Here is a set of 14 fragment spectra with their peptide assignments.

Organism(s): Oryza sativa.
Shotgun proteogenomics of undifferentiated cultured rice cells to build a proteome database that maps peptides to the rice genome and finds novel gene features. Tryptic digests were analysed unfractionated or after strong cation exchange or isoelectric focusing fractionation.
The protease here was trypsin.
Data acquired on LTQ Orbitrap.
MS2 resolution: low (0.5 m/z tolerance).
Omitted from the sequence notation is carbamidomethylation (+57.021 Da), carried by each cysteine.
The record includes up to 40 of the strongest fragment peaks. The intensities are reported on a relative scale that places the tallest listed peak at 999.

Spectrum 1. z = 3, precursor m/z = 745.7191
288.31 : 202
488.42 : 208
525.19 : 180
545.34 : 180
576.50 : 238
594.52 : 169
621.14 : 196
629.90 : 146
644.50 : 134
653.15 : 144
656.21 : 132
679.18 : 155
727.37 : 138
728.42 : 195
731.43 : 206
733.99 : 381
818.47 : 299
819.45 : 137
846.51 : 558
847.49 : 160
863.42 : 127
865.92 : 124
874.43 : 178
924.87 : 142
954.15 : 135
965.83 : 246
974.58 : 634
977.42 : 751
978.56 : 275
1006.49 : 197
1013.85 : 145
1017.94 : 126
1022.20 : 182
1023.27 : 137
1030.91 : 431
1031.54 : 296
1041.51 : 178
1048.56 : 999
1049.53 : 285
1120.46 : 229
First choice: SIKPVNFQSSVAMDNETVLR 0.99
Fragment assignments:
288.31 : 202 [y2]
488.42 : 208 [y4]
525.19 : 180 [b5 or y9(2+)]
545.34 : 180 [n/a]
576.50 : 238 [n/a]
594.52 : 169 [b11(2+)]
621.14 : 196 [n/a]
629.90 : 146 [b12(2+)]
644.50 : 134 [n/a]
653.15 : 144 [n/a]
656.21 : 132 [n/a]
679.18 : 155 [y18(3+)]
727.37 : 138 [n/a]
728.42 : 195 [n/a]
731.43 : 206 [y6]
733.99 : 381 [n/a]
818.47 : 299 [n/a]
819.45 : 137 [n/a]
846.51 : 558 [y7]
847.49 : 160 [y7+i]
863.42 : 127 [n/a]
865.92 : 124 [n/a]
874.43 : 178 [b16(2+)]
924.87 : 142 [b17(2+)]
954.15 : 135 [y17(2+)]
965.83 : 246 [n/a]
974.58 : 634 [b18(2+)]
977.42 : 751 [y8]
978.56 : 275 [y8+i]
1006.49 : 197 [n/a]
1013.85 : 145 [n/a]
1017.94 : 126 [y18(2+)]
1022.20 : 182 [b19-H2O(2+)]
1023.27 : 137 [n/a]
1030.91 : 431 [b19(2+)]
1031.54 : 296 [n/a]
1041.51 : 178 [n/a]
1048.56 : 999 [y9]
1049.53 : 285 [y9+i]
1120.46 : 229 [n/a]

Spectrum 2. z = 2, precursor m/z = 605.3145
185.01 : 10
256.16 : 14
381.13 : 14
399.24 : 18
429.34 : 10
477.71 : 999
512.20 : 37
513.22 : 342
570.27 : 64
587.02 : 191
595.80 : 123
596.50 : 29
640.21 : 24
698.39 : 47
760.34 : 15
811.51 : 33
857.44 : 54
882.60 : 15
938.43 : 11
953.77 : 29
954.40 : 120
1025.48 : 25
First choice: AIAPPPSESAGGR 0.90
Fragment assignments:
185.01 : 10 [n/a]
256.16 : 14 [b3]
381.13 : 14 [n/a]
399.24 : 18 [n/a]
429.34 : 10 [n/a]
477.71 : 999 [y10(2+)]
512.20 : 37 [n/a]
513.22 : 342 [y11(2+)]
570.27 : 64 [y12(2+)]
587.02 : 191 [n/a]
595.80 : 123 [n/a]
596.50 : 29 [parent-H2O(2+)]
640.21 : 24 [n/a]
698.39 : 47 [n/a]
760.34 : 15 [y8]
811.51 : 33 [n/a]
857.44 : 54 [y9]
882.60 : 15 [n/a]
938.43 : 11 [n/a]
953.77 : 29 [n/a]
954.40 : 120 [y10]
1025.48 : 25 [y11]

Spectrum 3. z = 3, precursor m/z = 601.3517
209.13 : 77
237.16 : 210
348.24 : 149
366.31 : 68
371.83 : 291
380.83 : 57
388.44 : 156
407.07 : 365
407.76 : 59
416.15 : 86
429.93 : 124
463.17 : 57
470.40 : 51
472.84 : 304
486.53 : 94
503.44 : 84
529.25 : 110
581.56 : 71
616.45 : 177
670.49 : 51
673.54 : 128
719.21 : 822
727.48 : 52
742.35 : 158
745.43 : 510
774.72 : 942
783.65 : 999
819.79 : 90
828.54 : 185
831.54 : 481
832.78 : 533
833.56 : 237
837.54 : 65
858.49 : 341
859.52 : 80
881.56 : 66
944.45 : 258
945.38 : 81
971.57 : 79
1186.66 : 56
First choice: HVEPPLSALLELDKLK 0.99
Fragment assignments:
209.13 : 77 [a2]
237.16 : 210 [b2]
348.24 : 149 [b3-H2O]
366.31 : 68 [b3]
371.83 : 291 [n/a]
380.83 : 57 [b7(2+)]
388.44 : 156 [y3]
407.07 : 365 [n/a]
407.76 : 59 [n/a]
416.15 : 86 [b8(2+)]
429.93 : 124 [y7(2+)]
463.17 : 57 [b4]
470.40 : 51 [n/a]
472.84 : 304 [b9(2+)]
486.53 : 94 [y8(2+)]
503.44 : 84 [y4]
529.25 : 110 [b10(2+)]
581.56 : 71 [n/a]
616.45 : 177 [y5]
670.49 : 51 [y12(2+)]
673.54 : 128 [b6]
719.21 : 822 [y13(2+)]
727.48 : 52 [y6-H2O]
742.35 : 158 [b7-H2O]
745.43 : 510 [y6]
774.72 : 942 [y14-H2O(2+)]
783.65 : 999 [y14(2+)]
819.79 : 90 [b15-H2O(2+)]
828.54 : 185 [b15(2+)]
831.54 : 481 [b8]
832.78 : 533 [y15(2+)]
833.56 : 237 [n/a]
837.54 : 65 [n/a]
858.49 : 341 [y7]
859.52 : 80 [y7+i]
881.56 : 66 [n/a]
944.45 : 258 [b9]
945.38 : 81 [b9+i]
971.57 : 79 [y8]
1186.66 : 56 [b11]

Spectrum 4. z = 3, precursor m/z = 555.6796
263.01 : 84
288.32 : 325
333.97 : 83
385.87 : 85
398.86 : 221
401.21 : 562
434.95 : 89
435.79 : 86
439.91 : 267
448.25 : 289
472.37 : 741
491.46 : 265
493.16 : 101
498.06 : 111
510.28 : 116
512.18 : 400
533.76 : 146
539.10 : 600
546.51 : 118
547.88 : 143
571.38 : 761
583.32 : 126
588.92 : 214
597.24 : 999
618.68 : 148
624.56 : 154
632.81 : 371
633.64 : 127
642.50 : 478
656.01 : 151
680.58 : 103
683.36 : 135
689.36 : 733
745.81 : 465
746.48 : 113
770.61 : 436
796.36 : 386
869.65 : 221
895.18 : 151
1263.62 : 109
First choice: IRLDNALVQAVALLR 0.99
Fragment assignments:
263.01 : 84 [n/a]
288.32 : 325 [y2]
333.97 : 83 [n/a]
385.87 : 85 [y7(2+)]
398.86 : 221 [b7(2+)]
401.21 : 562 [y3]
434.95 : 89 [n/a]
435.79 : 86 [n/a]
439.91 : 267 [n/a]
448.25 : 289 [b8(2+)]
472.37 : 741 [y4]
491.46 : 265 [n/a]
493.16 : 101 [n/a]
498.06 : 111 [n/a]
510.28 : 116 [n/a]
512.18 : 400 [n/a]
533.76 : 146 [n/a]
539.10 : 600 [b10-H2O(2+)]
546.51 : 118 [n/a]
547.88 : 143 [b10(2+)]
571.38 : 761 [y5]
583.32 : 126 [n/a]
588.92 : 214 [n/a]
597.24 : 999 [b11(2+)]
618.68 : 148 [n/a]
624.56 : 154 [n/a]
632.81 : 371 [b12(2+)]
633.64 : 127 [n/a]
642.50 : 478 [y6]
656.01 : 151 [n/a]
680.58 : 103 [b13-H2O(2+)]
683.36 : 135 [b6]
689.36 : 733 [b13(2+)]
745.81 : 465 [b14(2+)]
746.48 : 113 [n/a]
770.61 : 436 [y7]
796.36 : 386 [b7]
869.65 : 221 [y8]
895.18 : 151 [n/a]
1263.62 : 109 [n/a]

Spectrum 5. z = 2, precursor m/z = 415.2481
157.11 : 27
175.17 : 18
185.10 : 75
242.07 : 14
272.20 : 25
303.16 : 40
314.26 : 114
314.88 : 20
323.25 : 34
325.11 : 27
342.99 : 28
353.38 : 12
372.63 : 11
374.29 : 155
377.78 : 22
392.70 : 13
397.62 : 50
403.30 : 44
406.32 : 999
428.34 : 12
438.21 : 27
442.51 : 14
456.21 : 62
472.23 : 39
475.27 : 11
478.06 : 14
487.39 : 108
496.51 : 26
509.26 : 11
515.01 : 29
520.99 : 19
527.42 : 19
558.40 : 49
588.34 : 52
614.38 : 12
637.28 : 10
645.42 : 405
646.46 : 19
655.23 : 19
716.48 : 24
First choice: LASALAQR 0.99
Fragment assignments:
157.11 : 27 [n/a]
175.17 : 18 [y1]
185.10 : 75 [b2]
242.07 : 14 [n/a]
272.20 : 25 [b3]
303.16 : 40 [y2]
314.26 : 114 [y6-H2O(2+)]
314.88 : 20 [n/a]
323.25 : 34 [y6(2+)]
325.11 : 27 [n/a]
342.99 : 28 [n/a]
353.38 : 12 [n/a]
372.63 : 11 [n/a]
374.29 : 155 [y3]
377.78 : 22 [n/a]
392.70 : 13 [n/a]
397.62 : 50 [n/a]
403.30 : 44 [n/a]
406.32 : 999 [parent-H2O(2+)]
428.34 : 12 [n/a]
438.21 : 27 [n/a]
442.51 : 14 [n/a]
456.21 : 62 [b5]
472.23 : 39 [n/a]
475.27 : 11 [n/a]
478.06 : 14 [n/a]
487.39 : 108 [y4]
496.51 : 26 [n/a]
509.26 : 11 [n/a]
515.01 : 29 [n/a]
520.99 : 19 [n/a]
527.42 : 19 [n/a]
558.40 : 49 [y5]
588.34 : 52 [n/a]
614.38 : 12 [n/a]
637.28 : 10 [n/a]
645.42 : 405 [y6]
646.46 : 19 [y6+i]
655.23 : 19 [n/a]
716.48 : 24 [y7]

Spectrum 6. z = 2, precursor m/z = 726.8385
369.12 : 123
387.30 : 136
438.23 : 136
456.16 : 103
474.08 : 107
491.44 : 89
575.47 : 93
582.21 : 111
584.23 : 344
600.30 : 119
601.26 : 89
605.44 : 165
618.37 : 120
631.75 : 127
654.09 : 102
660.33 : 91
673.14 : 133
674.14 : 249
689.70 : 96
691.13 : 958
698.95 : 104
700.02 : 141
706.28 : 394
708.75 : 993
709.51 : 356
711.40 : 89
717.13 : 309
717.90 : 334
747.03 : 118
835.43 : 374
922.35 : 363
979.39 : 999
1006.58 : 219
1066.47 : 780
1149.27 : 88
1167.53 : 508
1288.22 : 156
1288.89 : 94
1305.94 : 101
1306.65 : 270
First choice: DGLTSGSETNSSAVK 0.99
Fragment assignments:
369.12 : 123 [b4-H2O]
387.30 : 136 [b4 or y4-NH3]
438.23 : 136 [n/a]
456.16 : 103 [b5-H2O]
474.08 : 107 [b5]
491.44 : 89 [y5]
575.47 : 93 [y12-H2O(2+)]
582.21 : 111 [n/a]
584.23 : 344 [y12(2+)]
600.30 : 119 [b7-H2O]
601.26 : 89 [n/a]
605.44 : 165 [y6]
618.37 : 120 [b7]
631.75 : 127 [n/a]
654.09 : 102 [n/a]
660.33 : 91 [n/a]
673.14 : 133 [n/a]
674.14 : 249 [n/a]
689.70 : 96 [n/a]
691.13 : 958 [n/a]
698.95 : 104 [n/a]
700.02 : 141 [n/a]
706.28 : 394 [y7]
708.75 : 993 [n/a]
709.51 : 356 [n/a]
711.40 : 89 [n/a]
717.13 : 309 [n/a]
717.90 : 334 [parent-H2O(2+)]
747.03 : 118 [n/a]
835.43 : 374 [y8]
922.35 : 363 [y9]
979.39 : 999 [y10]
1006.58 : 219 [n/a]
1066.47 : 780 [y11]
1149.27 : 88 [n/a]
1167.53 : 508 [y12]
1288.22 : 156 [n/a]
1288.89 : 94 [n/a]
1305.94 : 101 [n/a]
1306.65 : 270 [b14]

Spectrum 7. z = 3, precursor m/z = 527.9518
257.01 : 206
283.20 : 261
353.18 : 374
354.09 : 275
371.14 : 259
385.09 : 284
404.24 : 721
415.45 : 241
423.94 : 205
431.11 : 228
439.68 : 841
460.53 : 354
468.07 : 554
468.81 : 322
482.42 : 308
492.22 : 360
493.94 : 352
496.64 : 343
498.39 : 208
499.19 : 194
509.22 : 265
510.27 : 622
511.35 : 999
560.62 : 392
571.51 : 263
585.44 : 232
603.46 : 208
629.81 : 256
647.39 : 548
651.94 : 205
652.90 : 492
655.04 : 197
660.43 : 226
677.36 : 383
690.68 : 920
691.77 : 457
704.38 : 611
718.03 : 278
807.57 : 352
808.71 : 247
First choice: SPPVAGGAVAAGGAGALMK 0.90
Fragment assignments:
257.01 : 206 [n/a]
283.20 : 261 [n/a]
353.18 : 374 [n/a]
354.09 : 275 [n/a]
371.14 : 259 [n/a]
385.09 : 284 [n/a]
404.24 : 721 [b10(2+)]
415.45 : 241 [n/a]
423.94 : 205 [y10(2+)]
431.11 : 228 [n/a]
439.68 : 841 [b11(2+)]
460.53 : 354 [n/a]
468.07 : 554 [b12(2+)]
468.81 : 322 [n/a]
482.42 : 308 [n/a]
492.22 : 360 [n/a]
493.94 : 352 [n/a]
496.64 : 343 [b13(2+)]
498.39 : 208 [n/a]
499.19 : 194 [n/a]
509.22 : 265 [b6]
510.27 : 622 [n/a]
511.35 : 999 [n/a]
560.62 : 392 [b15(2+)]
571.51 : 263 [n/a]
585.44 : 232 [n/a]
603.46 : 208 [n/a]
629.81 : 256 [n/a]
647.39 : 548 [y7]
651.94 : 205 [n/a]
652.90 : 492 [b17(2+)]
655.04 : 197 [n/a]
660.43 : 226 [n/a]
677.36 : 383 [n/a]
690.68 : 920 [n/a]
691.77 : 457 [n/a]
704.38 : 611 [y8]
718.03 : 278 [n/a]
807.57 : 352 [b10]
808.71 : 247 [n/a]

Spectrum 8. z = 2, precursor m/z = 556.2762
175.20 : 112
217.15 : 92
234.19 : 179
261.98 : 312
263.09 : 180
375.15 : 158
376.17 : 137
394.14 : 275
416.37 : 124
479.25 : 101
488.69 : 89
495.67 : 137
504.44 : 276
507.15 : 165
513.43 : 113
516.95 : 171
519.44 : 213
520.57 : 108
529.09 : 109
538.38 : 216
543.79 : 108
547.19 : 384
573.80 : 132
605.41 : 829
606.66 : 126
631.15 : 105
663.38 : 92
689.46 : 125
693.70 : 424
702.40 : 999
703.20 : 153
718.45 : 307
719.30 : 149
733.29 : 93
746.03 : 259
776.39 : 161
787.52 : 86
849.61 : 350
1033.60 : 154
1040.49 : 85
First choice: FDMLTELSR 0.99
Fragment assignments:
175.20 : 112 [y1]
217.15 : 92 [n/a]
234.19 : 179 [n/a]
261.98 : 312 [y2]
263.09 : 180 [n/a]
375.15 : 158 [y3]
376.17 : 137 [n/a]
394.14 : 275 [b3]
416.37 : 124 [n/a]
479.25 : 101 [a4]
488.69 : 89 [n/a]
495.67 : 137 [n/a]
504.44 : 276 [y4]
507.15 : 165 [b4]
513.43 : 113 [n/a]
516.95 : 171 [n/a]
519.44 : 213 [n/a]
520.57 : 108 [n/a]
529.09 : 109 [n/a]
538.38 : 216 [n/a]
543.79 : 108 [n/a]
547.19 : 384 [parent-H2O(2+)]
573.80 : 132 [n/a]
605.41 : 829 [y5]
606.66 : 126 [n/a]
631.15 : 105 [n/a]
663.38 : 92 [n/a]
689.46 : 125 [n/a]
693.70 : 424 [n/a]
702.40 : 999 [n/a]
703.20 : 153 [n/a]
718.45 : 307 [y6]
719.30 : 149 [n/a]
733.29 : 93 [n/a]
746.03 : 259 [n/a]
776.39 : 161 [n/a]
787.52 : 86 [n/a]
849.61 : 350 [y7]
1033.60 : 154 [n/a]
1040.49 : 85 [n/a]

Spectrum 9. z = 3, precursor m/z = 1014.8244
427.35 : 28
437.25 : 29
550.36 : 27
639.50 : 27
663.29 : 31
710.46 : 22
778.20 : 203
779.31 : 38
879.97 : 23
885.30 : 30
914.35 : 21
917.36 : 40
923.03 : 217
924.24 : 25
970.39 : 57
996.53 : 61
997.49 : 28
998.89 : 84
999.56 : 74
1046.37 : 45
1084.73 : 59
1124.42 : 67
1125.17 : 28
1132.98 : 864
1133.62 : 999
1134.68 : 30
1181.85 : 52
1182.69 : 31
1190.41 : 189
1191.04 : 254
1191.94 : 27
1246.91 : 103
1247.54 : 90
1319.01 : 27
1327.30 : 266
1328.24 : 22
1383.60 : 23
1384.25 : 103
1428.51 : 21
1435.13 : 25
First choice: YLLCLDPGNGPLDESQLNDFAALVHDR 0.99
Fragment assignments:
427.35 : 28 [n/a]
437.25 : 29 [n/a]
550.36 : 27 [b4]
639.50 : 27 [n/a]
663.29 : 31 [b5]
710.46 : 22 [y6]
778.20 : 203 [b6]
779.31 : 38 [n/a]
879.97 : 23 [n/a]
885.30 : 30 [n/a]
914.35 : 21 [b8-H2O]
917.36 : 40 [n/a]
923.03 : 217 [y25(3+)]
924.24 : 25 [n/a]
970.39 : 57 [y17(2+)]
996.53 : 61 [n/a]
997.49 : 28 [n/a]
998.89 : 84 [y18(2+)]
999.56 : 74 [n/a]
1046.37 : 45 [b9]
1084.73 : 59 [y20(2+)]
1124.42 : 67 [n/a]
1125.17 : 28 [n/a]
1132.98 : 864 [y21(2+)]
1133.62 : 999 [n/a]
1134.68 : 30 [n/a]
1181.85 : 52 [n/a]
1182.69 : 31 [n/a]
1190.41 : 189 [n/a]
1191.04 : 254 [y22(2+)]
1191.94 : 27 [n/a]
1246.91 : 103 [y23(2+)]
1247.54 : 90 [n/a]
1319.01 : 27 [n/a]
1327.30 : 266 [y24(2+)]
1328.24 : 22 [n/a]
1383.60 : 23 [y25(2+)]
1384.25 : 103 [n/a]
1428.51 : 21 [b13]
1435.13 : 25 [n/a]

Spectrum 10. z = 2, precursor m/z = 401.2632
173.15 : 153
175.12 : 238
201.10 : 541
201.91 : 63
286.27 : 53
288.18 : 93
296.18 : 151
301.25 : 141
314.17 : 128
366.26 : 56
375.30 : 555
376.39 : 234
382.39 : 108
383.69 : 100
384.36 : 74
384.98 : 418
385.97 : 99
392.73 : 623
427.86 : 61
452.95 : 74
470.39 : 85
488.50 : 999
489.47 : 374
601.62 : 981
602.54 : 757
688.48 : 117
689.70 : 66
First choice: LSILSIR 0.98
Fragment assignments:
173.15 : 153 [a2]
175.12 : 238 [y1]
201.10 : 541 [b2]
201.91 : 63 [n/a]
286.27 : 53 [a3]
288.18 : 93 [y2]
296.18 : 151 [b3-H2O]
301.25 : 141 [y5(2+)]
314.17 : 128 [b3]
366.26 : 56 [n/a]
375.30 : 555 [y3]
376.39 : 234 [n/a]
382.39 : 108 [n/a]
383.69 : 100 [n/a]
384.36 : 74 [n/a]
384.98 : 418 [n/a]
385.97 : 99 [n/a]
392.73 : 623 [parent-H2O(2+)]
427.86 : 61 [n/a]
452.95 : 74 [n/a]
470.39 : 85 [y4-H2O]
488.50 : 999 [y4]
489.47 : 374 [y4+i]
601.62 : 981 [y5]
602.54 : 757 [n/a]
688.48 : 117 [y6]
689.70 : 66 [n/a]

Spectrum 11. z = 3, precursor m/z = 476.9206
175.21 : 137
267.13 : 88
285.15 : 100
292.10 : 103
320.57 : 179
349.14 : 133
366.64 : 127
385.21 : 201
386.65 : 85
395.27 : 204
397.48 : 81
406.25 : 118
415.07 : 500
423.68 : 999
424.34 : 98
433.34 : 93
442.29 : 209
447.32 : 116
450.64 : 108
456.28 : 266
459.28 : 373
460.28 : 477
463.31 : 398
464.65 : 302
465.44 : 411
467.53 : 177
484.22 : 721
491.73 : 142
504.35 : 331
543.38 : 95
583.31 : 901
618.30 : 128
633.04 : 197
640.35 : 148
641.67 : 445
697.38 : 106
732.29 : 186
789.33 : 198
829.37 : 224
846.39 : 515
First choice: [+42.0106]-QALEVGGTIVEDR 0.90
Fragment assignments:
175.21 : 137 [y1]
267.13 : 88 [n/a]
285.15 : 100 [n/a]
292.10 : 103 [n/a]
320.57 : 179 [b6(2+)]
349.14 : 133 [b7(2+)]
366.64 : 127 [y6(2+)]
385.21 : 201 [n/a]
386.65 : 85 [n/a]
395.27 : 204 [y7(2+)]
397.48 : 81 [n/a]
406.25 : 118 [n/a]
415.07 : 500 [n/a]
423.68 : 999 [y8(2+)]
424.34 : 98 [n/a]
433.34 : 93 [n/a]
442.29 : 209 [n/a]
447.32 : 116 [b9-H2O(2+)]
450.64 : 108 [n/a]
456.28 : 266 [b9(2+) or a4]
459.28 : 373 [n/a]
460.28 : 477 [n/a]
463.31 : 398 [n/a]
464.65 : 302 [n/a]
465.44 : 411 [n/a]
467.53 : 177 [n/a]
484.22 : 721 [b4]
491.73 : 142 [n/a]
504.35 : 331 [n/a]
543.38 : 95 [n/a]
583.31 : 901 [b5]
618.30 : 128 [n/a]
633.04 : 197 [n/a]
640.35 : 148 [b6]
641.67 : 445 [n/a]
697.38 : 106 [b7]
732.29 : 186 [y6]
789.33 : 198 [y7]
829.37 : 224 [y8-NH3]
846.39 : 515 [y8]

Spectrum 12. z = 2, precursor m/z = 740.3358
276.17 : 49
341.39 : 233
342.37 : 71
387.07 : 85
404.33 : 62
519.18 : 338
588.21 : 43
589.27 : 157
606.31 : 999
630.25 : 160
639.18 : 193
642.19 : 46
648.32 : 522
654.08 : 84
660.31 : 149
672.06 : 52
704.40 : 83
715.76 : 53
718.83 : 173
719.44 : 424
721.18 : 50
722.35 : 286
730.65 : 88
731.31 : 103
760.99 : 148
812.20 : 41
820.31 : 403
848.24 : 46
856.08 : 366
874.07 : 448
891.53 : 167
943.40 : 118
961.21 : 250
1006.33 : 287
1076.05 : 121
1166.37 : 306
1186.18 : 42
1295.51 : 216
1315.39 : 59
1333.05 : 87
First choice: AIECDATLSDQEK 0.99
Fragment assignments:
276.17 : 49 [y2]
341.39 : 233 [n/a]
342.37 : 71 [n/a]
387.07 : 85 [y3-NH3]
404.33 : 62 [y3]
519.18 : 338 [y4]
588.21 : 43 [y5-H2O]
589.27 : 157 [b5 or y5-NH3]
606.31 : 999 [y5]
630.25 : 160 [n/a]
639.18 : 193 [y11-H2O(2+)]
642.19 : 46 [b6-H2O]
648.32 : 522 [y11(2+)]
654.08 : 84 [n/a]
660.31 : 149 [b6]
672.06 : 52 [n/a]
704.40 : 83 [n/a]
715.76 : 53 [n/a]
718.83 : 173 [n/a]
719.44 : 424 [y6]
721.18 : 50 [n/a]
722.35 : 286 [n/a]
730.65 : 88 [n/a]
731.31 : 103 [parent-H2O(2+)]
760.99 : 148 [b7]
812.20 : 41 [n/a]
820.31 : 403 [y7]
848.24 : 46 [n/a]
856.08 : 366 [n/a]
874.07 : 448 [b8]
891.53 : 167 [y8]
943.40 : 118 [b9-H2O]
961.21 : 250 [b9]
1006.33 : 287 [y9]
1076.05 : 121 [n/a]
1166.37 : 306 [y10]
1186.18 : 42 [n/a]
1295.51 : 216 [y11]
1315.39 : 59 [b12-H2O]
1333.05 : 87 [n/a]

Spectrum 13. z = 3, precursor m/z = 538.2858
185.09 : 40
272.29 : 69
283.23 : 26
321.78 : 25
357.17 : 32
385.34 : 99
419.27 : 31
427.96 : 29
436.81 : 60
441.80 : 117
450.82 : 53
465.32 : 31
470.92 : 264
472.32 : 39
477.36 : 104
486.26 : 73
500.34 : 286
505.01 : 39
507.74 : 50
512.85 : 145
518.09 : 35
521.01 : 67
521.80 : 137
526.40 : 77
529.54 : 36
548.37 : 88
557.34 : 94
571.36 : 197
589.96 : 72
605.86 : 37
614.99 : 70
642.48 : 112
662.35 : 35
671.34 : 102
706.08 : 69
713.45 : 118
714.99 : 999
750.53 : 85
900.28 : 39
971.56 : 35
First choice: LASYTGHAVAAADIPR 0.99
Fragment assignments:
185.09 : 40 [b2]
272.29 : 69 [n/a]
283.23 : 26 [n/a]
321.78 : 25 [y6(2+)]
357.17 : 32 [n/a]
385.34 : 99 [y3]
419.27 : 31 [n/a]
427.96 : 29 [n/a]
436.81 : 60 [n/a]
441.80 : 117 [b9-H2O(2+)]
450.82 : 53 [b9(2+)]
465.32 : 31 [n/a]
470.92 : 264 [n/a]
472.32 : 39 [n/a]
477.36 : 104 [b10-H2O(2+) or y14(3+)]
486.26 : 73 [b10(2+)]
500.34 : 286 [y4]
505.01 : 39 [n/a]
507.74 : 50 [n/a]
512.85 : 145 [b11-H2O(2+)]
518.09 : 35 [n/a]
521.01 : 67 [n/a]
521.80 : 137 [b11(2+)]
526.40 : 77 [n/a]
529.54 : 36 [n/a]
548.37 : 88 [b12-H2O(2+)]
557.34 : 94 [b12(2+)]
571.36 : 197 [y5]
589.96 : 72 [y12(2+)]
605.86 : 37 [b13-H2O(2+)]
614.99 : 70 [b13(2+)]
642.48 : 112 [y6]
662.35 : 35 [n/a]
671.34 : 102 [y13(2+) or b14(2+)]
706.08 : 69 [y14-H2O(2+)]
713.45 : 118 [y7]
714.99 : 999 [y14(2+)]
750.53 : 85 [y15(2+)]
900.28 : 39 [n/a]
971.56 : 35 [b10]

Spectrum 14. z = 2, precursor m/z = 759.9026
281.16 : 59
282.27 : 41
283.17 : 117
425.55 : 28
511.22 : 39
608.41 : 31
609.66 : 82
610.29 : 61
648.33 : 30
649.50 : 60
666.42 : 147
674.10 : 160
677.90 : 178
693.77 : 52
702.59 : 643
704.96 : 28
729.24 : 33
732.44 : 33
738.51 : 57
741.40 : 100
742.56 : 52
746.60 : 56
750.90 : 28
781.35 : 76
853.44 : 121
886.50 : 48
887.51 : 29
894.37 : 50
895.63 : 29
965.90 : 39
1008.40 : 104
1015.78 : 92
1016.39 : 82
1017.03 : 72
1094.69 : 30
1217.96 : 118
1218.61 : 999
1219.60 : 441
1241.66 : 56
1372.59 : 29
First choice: DGKPLNLDQLFMK 0.99
Fragment assignments:
281.16 : 59 [n/a]
282.27 : 41 [n/a]
283.17 : 117 [b3-H2O]
425.55 : 28 [n/a]
511.22 : 39 [b5]
608.41 : 31 [b6-NH3]
609.66 : 82 [y10(2+)]
610.29 : 61 [n/a]
648.33 : 30 [y5-H2O]
649.50 : 60 [n/a]
666.42 : 147 [y5]
674.10 : 160 [y11(2+)]
677.90 : 178 [b12-H2O(2+)]
693.77 : 52 [n/a]
702.59 : 643 [y12(2+)]
704.96 : 28 [n/a]
729.24 : 33 [n/a]
732.44 : 33 [n/a]
738.51 : 57 [b7]
741.40 : 100 [n/a]
742.56 : 52 [n/a]
746.60 : 56 [n/a]
750.90 : 28 [parent-H2O(2+)]
781.35 : 76 [y6]
853.44 : 121 [b8]
886.50 : 48 [n/a]
887.51 : 29 [n/a]
894.37 : 50 [y7]
895.63 : 29 [n/a]
965.90 : 39 [n/a]
1008.40 : 104 [y8]
1015.78 : 92 [n/a]
1016.39 : 82 [n/a]
1017.03 : 72 [n/a]
1094.69 : 30 [b10]
1217.96 : 118 [n/a]
1218.61 : 999 [y10]
1219.60 : 441 [y10+i]
1241.66 : 56 [b11]
1372.59 : 29 [b12]